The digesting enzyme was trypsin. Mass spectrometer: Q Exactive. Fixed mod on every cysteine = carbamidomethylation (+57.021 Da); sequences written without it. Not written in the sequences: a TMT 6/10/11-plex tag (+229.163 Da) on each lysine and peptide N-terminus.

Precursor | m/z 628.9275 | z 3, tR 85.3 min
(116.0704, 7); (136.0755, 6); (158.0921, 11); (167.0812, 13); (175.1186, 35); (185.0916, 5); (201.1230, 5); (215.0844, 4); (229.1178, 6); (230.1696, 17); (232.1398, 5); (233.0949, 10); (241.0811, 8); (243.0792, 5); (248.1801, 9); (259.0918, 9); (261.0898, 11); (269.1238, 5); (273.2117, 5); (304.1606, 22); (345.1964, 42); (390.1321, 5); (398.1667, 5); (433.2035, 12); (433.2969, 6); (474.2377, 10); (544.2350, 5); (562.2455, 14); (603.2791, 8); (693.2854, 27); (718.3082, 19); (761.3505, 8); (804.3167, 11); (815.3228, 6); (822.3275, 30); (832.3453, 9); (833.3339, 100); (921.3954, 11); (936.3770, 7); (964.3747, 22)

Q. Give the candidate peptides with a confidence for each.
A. N[Deamidated]EEDDMVEMEEER
ID confidence: 99%

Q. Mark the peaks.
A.
158.0921 → y(1)-NH3
175.1186 → y(1)
201.1230 → int(VE-CO)
229.1178 → int(VE)
230.1696 → tag ion
233.0949 → int(EM-CO)
241.0811 → int(EE-H2O)
243.0792 → int(EM-H2O)
259.0918 → int(EE)
261.0898 → int(EM)
304.1606 → y(2)
345.1964 → b(1)
390.1321 → int(EME)
433.2035 → y(3)
474.2377 → b(2)
544.2350 → y(4)-H2O
562.2455 → y(4)
603.2791 → b(3)
693.2854 → y(5)
718.3082 → b(4)
804.3167 → y(6)-H2O
815.3228 → b(5)-H2O
822.3275 → y(6)
833.3339 → b(5)
921.3954 → y(7)
936.3770 → a(6)
964.3747 → b(6)

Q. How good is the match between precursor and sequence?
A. Theory gives m/z 628.9274; the error is then +0.2 ppm.

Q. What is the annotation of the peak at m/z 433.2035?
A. The signal at m/z 433.2035 is annotated y(3): the last 3 residues (EER), charge 1+.

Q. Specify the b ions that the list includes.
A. b1, b2, b3, b4, b5 and b6.